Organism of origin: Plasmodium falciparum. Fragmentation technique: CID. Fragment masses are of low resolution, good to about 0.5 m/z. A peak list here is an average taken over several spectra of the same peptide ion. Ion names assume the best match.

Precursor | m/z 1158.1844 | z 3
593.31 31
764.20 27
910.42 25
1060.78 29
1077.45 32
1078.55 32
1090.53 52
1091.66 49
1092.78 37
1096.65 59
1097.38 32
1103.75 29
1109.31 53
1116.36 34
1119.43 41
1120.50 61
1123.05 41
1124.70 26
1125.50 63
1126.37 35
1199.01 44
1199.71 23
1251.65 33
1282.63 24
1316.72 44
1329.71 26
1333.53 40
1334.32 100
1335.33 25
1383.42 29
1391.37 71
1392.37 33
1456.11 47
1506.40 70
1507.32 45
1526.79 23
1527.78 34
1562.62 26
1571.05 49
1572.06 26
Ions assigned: y4 593.31 | y7 +SDD 910.42 | y10 +DLL 1251.65 | y12 +FK 1526.79 | y12^2 764.20 | y17^2 1060.78 | y18^2 +E 1125.50 | y19^2 +F 1199.01 | y22^2 +GNV 1333.53 | y23^2 +D 1391.37 | y24^2 +E 1456.11 | y26^2 +ET 1571.05 | y27^3 +F 1096.65 | y28^3 +A 1120.50 | b10 1077.45 | b24^2 1383.42 | y25^2 or b26^2 1506.40
Call: NAFETEDGNVFEQNHDVFKDLLSDDMWTR
Confidence: high
Bond coverage: 14 of 28
Residues the ladder does not order: E4-T5, G8-V10, Q13-V17, F18-K19, D20-L22, S23-D24, M26-R29